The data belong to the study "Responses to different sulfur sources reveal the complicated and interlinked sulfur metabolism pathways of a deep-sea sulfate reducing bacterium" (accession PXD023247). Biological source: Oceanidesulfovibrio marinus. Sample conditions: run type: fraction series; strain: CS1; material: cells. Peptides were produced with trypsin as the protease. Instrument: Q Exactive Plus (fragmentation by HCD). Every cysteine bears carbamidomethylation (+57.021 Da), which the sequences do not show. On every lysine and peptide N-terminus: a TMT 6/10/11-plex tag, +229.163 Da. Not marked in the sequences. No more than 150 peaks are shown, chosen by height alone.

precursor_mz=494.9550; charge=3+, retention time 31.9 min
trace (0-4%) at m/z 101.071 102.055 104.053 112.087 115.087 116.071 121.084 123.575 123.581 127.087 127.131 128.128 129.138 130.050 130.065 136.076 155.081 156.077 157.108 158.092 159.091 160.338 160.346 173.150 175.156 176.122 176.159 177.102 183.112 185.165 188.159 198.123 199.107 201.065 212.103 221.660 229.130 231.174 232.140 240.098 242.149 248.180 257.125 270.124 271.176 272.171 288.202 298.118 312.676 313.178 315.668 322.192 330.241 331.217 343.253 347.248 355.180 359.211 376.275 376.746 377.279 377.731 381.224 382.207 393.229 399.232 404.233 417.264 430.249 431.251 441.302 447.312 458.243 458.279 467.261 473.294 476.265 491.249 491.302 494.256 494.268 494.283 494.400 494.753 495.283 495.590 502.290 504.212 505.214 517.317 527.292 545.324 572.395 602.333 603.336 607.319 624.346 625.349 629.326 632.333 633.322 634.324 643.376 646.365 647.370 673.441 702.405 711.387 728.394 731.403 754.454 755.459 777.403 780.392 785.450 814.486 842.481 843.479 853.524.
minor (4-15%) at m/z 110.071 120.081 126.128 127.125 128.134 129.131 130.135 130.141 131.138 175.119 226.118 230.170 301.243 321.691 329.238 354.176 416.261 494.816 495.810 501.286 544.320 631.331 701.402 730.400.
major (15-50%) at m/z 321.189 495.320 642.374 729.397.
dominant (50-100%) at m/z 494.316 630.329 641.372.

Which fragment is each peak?
m/z 101.071: imm Q
m/z 102.055: imm E
m/z 112.087: imm R-NH3
m/z 126.128: tag reporter
m/z 127.125: tag reporter
m/z 127.131: tag reporter
m/z 128.128: tag reporter
m/z 128.134: tag reporter
m/z 129.131: tag reporter
m/z 129.138: tag reporter
m/z 130.135: tag reporter
m/z 130.141: tag reporter
m/z 131.138: tag reporter
m/z 157.108: y1-H2O
m/z 158.092: y1-NH3
m/z 175.119: y1
m/z 176.122: y1+i
m/z 198.123: int. PQ-CO
m/z 226.118: int. PQ
m/z 229.130: int. QQ-CO
m/z 230.170: tag ion
m/z 231.174: tag ion+i
m/z 242.149: int. QL
m/z 257.125: int. QQ
m/z 271.176: y2-NH3
m/z 288.202: y2
m/z 312.676: y5-NH3²⁺
m/z 313.178: y5-NH3²⁺+i
m/z 321.189: y5²⁺
m/z 321.691: y5²⁺+i
m/z 322.192: y5²⁺+2i
m/z 331.217: a1
m/z 354.176: int. PQQ
m/z 355.180: int. PQQ+i
m/z 359.211: b1
m/z 377.731: y6²⁺
m/z 399.232: y3-NH3
m/z 416.261: y3
m/z 417.264: y3+i
m/z 430.249: b2
m/z 431.251: b2+i
m/z 467.261: int. IPQQ
m/z 473.294: a3
m/z 501.286: b3
m/z 502.290: b3+i
m/z 527.292: y4-NH3
m/z 544.320: y4
m/z 545.324: y4+i
m/z 602.333: a4
m/z 603.336: a4+i
m/z 624.346: y5-NH3
m/z 625.349: y5-NH3+i
m/z 630.329: b4
m/z 631.331: b4+i
m/z 632.333: b4+2i
m/z 641.372: y5
m/z 642.374: y5+i
m/z 643.376: y5+2i
m/z 701.402: a5
m/z 702.405: a5+i
m/z 711.387: b5-H2O
m/z 729.397: b5
m/z 730.400: b5+i
m/z 731.403: b5+2i
m/z 754.454: y6
m/z 755.459: y6+i
m/z 814.486: a6
m/z 842.481: b6
m/z 843.479: b6+i
m/z 853.524: y7

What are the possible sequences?
EAAEVIPQQLR
Reliability: confident

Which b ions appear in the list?
b1, b2, b3, b4, b5 and b6.

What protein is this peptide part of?
Ribonuclease G (DQK91_10125, A0A6P1ZGU9), residues 335 to 345; number of other genes with the same peptide: 1.

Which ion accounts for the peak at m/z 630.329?
The signal at m/z 630.329 is annotated b4: the first 4 residues (EAAE), charge 1+.

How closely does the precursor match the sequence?
By calculation the m/z is 494.9541, which means an error of +1.8 ppm.